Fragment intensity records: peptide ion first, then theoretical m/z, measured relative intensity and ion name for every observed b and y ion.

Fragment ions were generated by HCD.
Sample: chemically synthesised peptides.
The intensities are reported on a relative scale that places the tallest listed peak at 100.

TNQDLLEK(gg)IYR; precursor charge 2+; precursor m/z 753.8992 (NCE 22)
175.119  30.00 y1
216.098  24.00 b2
338.182  58.01 y2
344.156  23.00 b3
451.266  36.01 y3
459.183  34.01 b4
572.267  34.01 b5
646.354  70.02 y9++
685.352  29.00 b6
693.404  49.00 y4
703.375  23.00 y10++
814.394  18.99 b7
822.447  100.00 y5
935.531  95.02 y6
1048.615  45.00 y7
1056.532  20.00 b8
1163.642  60.01 y8
1169.616  33.01 b9
1291.700  31.01 y9
1332.679  20.00 b10

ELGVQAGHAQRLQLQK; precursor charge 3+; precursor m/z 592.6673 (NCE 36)
147.113  24.00 y1
243.134  20.00 b2
275.171  18.99 y2
300.155  15.00 b3
388.255  24.00 y3
492.801  11.00 y8++
516.314  3.00 y4
561.331  29.00 y9++
574.302  12.00 b11++
589.841  36.01 y10++
625.360  73.00 y11++
629.398  4.00 y5
630.844  11.00 b12++
689.389  56.01 y12++
694.873  12.00 b13++
738.923  15.00 y13++
767.434  100.00 y14++
785.499  11.00 y6
823.976  8.00 y15++
913.558  22.00 y7
984.595  42.99 y8
1121.654  11.00 y9
1178.675  20.00 y10
1249.712  13.00 y11

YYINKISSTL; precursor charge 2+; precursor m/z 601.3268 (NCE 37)
132.102  46.00 y1
233.150  48.00 y2
320.182  6.00 y3
327.134  100.00 b2
407.214  4.00 y4
440.218  11.00 b3
520.298  8.00 y5
554.261  8.00 b4
648.393  30.00 y6
682.356  6.00 b5
762.436  38.99 y7
795.440  11.00 b6
875.520  25.00 y8
882.472  5.00 b7
1038.583  4.00 y9